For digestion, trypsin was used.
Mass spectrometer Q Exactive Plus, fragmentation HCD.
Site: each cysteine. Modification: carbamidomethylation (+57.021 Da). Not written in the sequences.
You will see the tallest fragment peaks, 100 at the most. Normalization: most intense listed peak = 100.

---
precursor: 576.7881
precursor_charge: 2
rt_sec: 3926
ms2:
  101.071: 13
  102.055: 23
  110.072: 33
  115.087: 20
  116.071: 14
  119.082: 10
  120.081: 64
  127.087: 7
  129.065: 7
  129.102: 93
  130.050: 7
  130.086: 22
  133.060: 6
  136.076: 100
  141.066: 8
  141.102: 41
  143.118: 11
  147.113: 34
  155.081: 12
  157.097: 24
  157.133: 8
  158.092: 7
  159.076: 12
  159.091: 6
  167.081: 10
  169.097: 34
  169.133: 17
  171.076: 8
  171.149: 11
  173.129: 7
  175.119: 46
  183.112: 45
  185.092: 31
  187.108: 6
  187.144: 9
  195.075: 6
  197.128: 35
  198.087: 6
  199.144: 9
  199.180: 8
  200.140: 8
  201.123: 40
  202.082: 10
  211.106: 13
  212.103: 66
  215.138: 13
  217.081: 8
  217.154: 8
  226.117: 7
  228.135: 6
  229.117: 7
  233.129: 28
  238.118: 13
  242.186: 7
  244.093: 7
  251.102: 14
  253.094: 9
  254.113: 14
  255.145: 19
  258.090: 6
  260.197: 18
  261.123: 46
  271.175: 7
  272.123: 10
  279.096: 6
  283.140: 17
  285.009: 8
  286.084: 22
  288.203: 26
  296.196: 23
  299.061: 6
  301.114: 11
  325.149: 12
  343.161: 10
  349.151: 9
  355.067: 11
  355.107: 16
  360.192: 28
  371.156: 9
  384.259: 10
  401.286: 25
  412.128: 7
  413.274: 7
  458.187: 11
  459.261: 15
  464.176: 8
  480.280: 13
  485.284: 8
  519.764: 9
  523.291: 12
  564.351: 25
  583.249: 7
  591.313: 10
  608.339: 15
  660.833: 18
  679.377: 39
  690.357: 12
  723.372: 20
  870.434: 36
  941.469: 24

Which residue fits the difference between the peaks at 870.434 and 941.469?
The interval measures 71.035 and matches alanine (A), residue mass 71.037.

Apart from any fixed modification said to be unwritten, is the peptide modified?
No modification to report.

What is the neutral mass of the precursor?
The calculation (m/z − 1.00728) × 2 returns 1151.562 Da.

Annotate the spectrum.
imm(Y) 136.076, y(1)-H2O 129.102, b(3) 212.103, imm(F) 120.081, y(7) 870.434, y(1) 147.113, y(8) 941.469, y(1)-NH3 130.086, y(6) 723.372, a(4) 255.145, y(2) 260.197, b(4) 283.140, y(5) 608.339, y(4) 480.280, imm(Q) 101.071, int DQG 301.114, y(5)-NH3 591.313, int QGY 349.151, y(9) 2+ 519.764, int DQGY 464.176, y(2)-H2O 242.186, int GPA 226.117

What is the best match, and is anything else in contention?
* GGPAFDQGYLK - very strong

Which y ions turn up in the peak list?
y1, y2, y4, y5, y6, y7, y8 and y9.